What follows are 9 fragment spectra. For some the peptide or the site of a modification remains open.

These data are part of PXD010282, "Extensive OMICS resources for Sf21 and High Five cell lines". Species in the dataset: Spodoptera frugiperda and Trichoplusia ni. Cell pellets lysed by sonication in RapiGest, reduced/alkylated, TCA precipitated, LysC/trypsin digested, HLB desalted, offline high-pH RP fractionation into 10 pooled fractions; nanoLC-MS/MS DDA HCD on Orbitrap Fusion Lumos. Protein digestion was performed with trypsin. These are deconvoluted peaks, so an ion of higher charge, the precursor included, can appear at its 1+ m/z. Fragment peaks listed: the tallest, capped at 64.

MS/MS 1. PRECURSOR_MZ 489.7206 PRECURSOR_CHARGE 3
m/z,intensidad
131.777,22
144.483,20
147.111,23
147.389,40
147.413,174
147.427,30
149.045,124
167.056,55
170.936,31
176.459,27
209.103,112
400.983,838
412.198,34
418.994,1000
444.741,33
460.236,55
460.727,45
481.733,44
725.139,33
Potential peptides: unidentified

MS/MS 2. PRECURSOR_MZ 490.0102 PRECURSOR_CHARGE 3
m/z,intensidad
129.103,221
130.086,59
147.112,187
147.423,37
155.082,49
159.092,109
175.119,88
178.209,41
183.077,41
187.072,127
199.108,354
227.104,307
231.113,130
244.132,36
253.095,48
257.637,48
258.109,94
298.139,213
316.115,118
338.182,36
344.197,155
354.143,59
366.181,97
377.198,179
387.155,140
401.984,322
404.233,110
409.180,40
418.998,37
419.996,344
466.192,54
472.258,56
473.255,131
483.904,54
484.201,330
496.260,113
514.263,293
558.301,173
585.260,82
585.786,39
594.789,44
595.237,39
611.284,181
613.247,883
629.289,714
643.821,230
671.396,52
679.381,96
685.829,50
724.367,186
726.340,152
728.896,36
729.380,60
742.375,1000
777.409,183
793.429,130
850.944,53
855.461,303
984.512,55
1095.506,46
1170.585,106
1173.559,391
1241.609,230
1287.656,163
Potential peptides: unassigned

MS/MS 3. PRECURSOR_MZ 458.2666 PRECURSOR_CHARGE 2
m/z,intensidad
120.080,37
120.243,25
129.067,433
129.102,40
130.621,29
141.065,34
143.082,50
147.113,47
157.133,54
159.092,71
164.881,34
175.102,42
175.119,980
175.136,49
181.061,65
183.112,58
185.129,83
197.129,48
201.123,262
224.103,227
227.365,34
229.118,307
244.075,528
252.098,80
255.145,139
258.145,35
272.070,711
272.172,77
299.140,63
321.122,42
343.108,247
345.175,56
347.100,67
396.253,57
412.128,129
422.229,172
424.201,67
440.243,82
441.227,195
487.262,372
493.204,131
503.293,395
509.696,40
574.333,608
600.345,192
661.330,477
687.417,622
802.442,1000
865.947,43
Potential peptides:
* IDLASQLR, 90%
Calculated monoisotopic mass: 914.5185 Da
Share of listed intensity explained: 45%
Backbone bonds with an ion: 5 of 7
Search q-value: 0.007
Taxon: Trichoplusia ni
Matched peaks: y(1) 175.12, y(4) 503.29, y(5) 574.33, y(6) 687.42, y(7) 802.44, b(2) 229.12, a(2) 201.12, int. LA-CO 157.13, int. LA 185.13

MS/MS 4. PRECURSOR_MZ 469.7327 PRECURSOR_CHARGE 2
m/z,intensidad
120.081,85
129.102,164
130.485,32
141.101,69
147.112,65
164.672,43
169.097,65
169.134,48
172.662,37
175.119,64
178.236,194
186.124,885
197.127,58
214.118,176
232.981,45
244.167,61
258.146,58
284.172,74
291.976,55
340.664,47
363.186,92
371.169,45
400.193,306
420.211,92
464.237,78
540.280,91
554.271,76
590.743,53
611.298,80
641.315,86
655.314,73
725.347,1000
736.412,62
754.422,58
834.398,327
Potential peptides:
* NVNFTSEK, 90%
Calculated monoisotopic mass: 937.4505 Da
Share of listed intensity explained: 55%
Backbone bonds with an ion: 5 of 7
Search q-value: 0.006
Taxon: Trichoplusia ni
Matched peaks: y(1) 147.11, y(3) 363.19, y(4) 464.24, y(5) 611.30, y(6) 725.35, b(2) 214.12, y(1)-H2O 129.10, y(2)-H2O 258.15, a(2) 186.12, imm F 120.08

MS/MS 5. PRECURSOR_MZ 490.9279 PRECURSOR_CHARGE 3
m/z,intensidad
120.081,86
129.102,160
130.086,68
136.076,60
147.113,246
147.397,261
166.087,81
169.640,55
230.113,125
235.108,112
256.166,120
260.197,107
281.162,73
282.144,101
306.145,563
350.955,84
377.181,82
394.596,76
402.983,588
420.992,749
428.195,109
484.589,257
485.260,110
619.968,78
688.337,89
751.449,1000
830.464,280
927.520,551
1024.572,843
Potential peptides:
* QAVM[Oxidation]PPPSKEEIK picked at isotope +1, 90%
Calculated monoisotopic mass: 1468.7596 Da
Share of listed intensity explained: 39%
Backbone bonds with an ion: 5 of 12
Matched peaks: y(1) 147.11, y(2) 260.20, y(7) 830.46, y(8) 927.52, y(9) 1024.57, y(1)-H2O 129.10, y(1)-NH3 130.09, b(3)-H2O 281.16, b(3)-NH3 282.14, b(4)-H2O 428.20, precursor-H2O^3 484.59

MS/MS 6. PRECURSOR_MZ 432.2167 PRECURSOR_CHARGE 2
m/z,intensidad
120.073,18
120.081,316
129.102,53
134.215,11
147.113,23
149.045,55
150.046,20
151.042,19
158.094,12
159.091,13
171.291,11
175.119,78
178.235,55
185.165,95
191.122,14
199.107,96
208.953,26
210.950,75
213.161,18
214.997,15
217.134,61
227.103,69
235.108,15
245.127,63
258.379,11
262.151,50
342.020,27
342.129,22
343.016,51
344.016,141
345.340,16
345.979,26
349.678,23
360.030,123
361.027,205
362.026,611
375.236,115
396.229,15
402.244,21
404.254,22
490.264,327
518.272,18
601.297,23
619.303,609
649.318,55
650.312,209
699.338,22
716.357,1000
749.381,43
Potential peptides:
* FPEDISR, 98%
Calculated monoisotopic mass: 862.4185 Da
Share of listed intensity explained: 58%
Backbone bonds with an ion: 6 of 6
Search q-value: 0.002
Taxon: Trichoplusia ni
Matched peaks: y(1) 175.12, y(2) 262.15, y(3) 375.24, y(4) 490.26, y(5) 619.30, y(6) 716.36, b(2) 245.13, y(1)-NH3 158.09, y(5)-H2O 601.30, y(6)-NH3 699.34, y(6)-H2O^2 349.68, a(2) 217.13, int. PE-CO 199.11, int. PE 227.10, int. PED 342.13, imm F 120.08

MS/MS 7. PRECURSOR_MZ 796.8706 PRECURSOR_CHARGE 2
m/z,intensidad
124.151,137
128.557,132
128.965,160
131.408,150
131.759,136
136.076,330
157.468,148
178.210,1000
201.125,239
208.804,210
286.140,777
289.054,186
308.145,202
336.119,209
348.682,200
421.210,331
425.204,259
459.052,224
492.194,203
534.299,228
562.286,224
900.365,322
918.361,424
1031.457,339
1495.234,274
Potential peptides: no confident match

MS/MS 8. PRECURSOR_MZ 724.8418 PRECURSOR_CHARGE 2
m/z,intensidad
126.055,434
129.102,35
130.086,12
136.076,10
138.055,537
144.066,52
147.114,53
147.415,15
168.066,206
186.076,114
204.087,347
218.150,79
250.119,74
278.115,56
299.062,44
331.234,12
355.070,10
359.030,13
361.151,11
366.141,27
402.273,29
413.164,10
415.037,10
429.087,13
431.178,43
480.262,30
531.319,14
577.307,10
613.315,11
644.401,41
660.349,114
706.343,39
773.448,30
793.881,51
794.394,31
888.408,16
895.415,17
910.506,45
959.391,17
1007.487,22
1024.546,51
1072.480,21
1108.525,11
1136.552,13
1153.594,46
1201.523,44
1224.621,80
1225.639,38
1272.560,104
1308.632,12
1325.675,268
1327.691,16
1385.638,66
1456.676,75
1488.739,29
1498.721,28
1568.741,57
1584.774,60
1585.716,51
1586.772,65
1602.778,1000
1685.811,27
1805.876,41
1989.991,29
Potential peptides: no peptide assigned

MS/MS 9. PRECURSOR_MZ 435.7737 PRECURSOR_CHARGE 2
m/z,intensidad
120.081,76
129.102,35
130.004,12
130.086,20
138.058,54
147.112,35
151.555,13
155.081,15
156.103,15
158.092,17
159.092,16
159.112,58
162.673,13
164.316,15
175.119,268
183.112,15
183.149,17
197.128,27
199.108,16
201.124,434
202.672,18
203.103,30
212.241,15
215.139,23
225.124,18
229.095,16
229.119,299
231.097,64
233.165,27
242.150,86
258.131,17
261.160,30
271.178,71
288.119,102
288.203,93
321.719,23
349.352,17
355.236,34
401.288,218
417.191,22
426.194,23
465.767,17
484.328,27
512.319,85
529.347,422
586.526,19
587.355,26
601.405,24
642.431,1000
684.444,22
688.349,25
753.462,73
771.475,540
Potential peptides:
* VEIQLIR, 98%
Calculated monoisotopic mass: 869.5335 Da
Share of listed intensity explained: 78%
Backbone bonds with an ion: 6 of 6
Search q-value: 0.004
Taxon: Trichoplusia ni
Matched peaks: y(1) 175.12, y(2) 288.20, y(3) 401.29, y(4) 529.35, y(5) 642.43, y(5)^2 321.72, y(6) 771.48, b(2) 229.12, y(1)-NH3 158.09, y(2)-NH3 271.18, y(4)-NH3 512.32, y(6)-H2O 753.46, a(2) 201.12, int. IQ 242.15, int. IQL 355.24